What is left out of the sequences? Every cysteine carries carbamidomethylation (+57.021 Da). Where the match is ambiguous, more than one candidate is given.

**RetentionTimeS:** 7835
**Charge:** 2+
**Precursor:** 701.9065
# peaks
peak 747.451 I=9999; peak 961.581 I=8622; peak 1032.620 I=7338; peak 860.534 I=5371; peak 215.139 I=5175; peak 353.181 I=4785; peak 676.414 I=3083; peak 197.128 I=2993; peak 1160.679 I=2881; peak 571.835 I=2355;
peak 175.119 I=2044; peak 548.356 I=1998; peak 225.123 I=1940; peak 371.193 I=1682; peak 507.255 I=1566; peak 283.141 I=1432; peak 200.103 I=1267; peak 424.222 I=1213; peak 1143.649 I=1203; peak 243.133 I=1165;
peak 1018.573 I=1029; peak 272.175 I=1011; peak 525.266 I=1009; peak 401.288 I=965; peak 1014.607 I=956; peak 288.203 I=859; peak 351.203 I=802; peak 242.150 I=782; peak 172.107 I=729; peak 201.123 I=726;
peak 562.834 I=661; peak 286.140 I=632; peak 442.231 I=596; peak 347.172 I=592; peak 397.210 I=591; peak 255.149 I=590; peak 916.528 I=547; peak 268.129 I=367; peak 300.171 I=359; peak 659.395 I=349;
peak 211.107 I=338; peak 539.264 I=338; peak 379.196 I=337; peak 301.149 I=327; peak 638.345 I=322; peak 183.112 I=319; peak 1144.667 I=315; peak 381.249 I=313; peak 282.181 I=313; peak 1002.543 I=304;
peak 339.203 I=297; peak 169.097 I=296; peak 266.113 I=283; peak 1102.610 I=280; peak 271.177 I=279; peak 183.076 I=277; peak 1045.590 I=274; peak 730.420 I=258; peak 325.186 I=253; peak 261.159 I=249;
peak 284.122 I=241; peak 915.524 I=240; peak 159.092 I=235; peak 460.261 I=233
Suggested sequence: EIQATIAQFLIR
Conf.: 90%
Also possible: EIQATIAQFLLR (10%)
PTMs: none | Molecular formula: C64H107N17O18 | Calculated mass: 1401.7980 Da | Error: +0.3 ppm | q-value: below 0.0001 | Species: Bdellovibrio bacteriovorus | Observed mass: 1401.798 Da | Residues whose order the peaks leave open: E1-I2
Fragment matches, assuming the first:
- y6, 747.451
- y8, 961.581
- y9, 1032.620
- y7, 860.534
- a2, 215.139
- b3-H2O, 353.181
- y5, 676.414
- y10, 1160.679
- y10-H2O^2+, 571.835
- y1, 175.119
- y4, 548.356
- b2-H2O, 225.123
- b3, 371.193
- int QAT-H2O, 283.141
- int QA, 200.103
- b4-H2O, 424.222
- y10-NH3, 1143.649
- b2, 243.133
- b5-H2O, 525.266
- y3, 401.288
- y9-H2O, 1014.607
- y2, 288.203
- int IQ, 242.150
- int QA-CO, 172.107
- b4, 442.231
- int AQF, 347.172
- int QAT, 301.149
- b6-H2O, 638.345
- y2-NH3, 271.177
- y6-NH3, 730.420
- int FL, 261.159

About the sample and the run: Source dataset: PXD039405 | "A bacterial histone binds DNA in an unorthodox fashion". Experimental condition: organism: Bdellovibrio bacteriovorus; material: cells; extract: whole cell extract; method: Q Exactive, HCD, 120 min gradient. The peptides come from proteins digested with trypsin. Spectra were acquired by HCD fragmentation.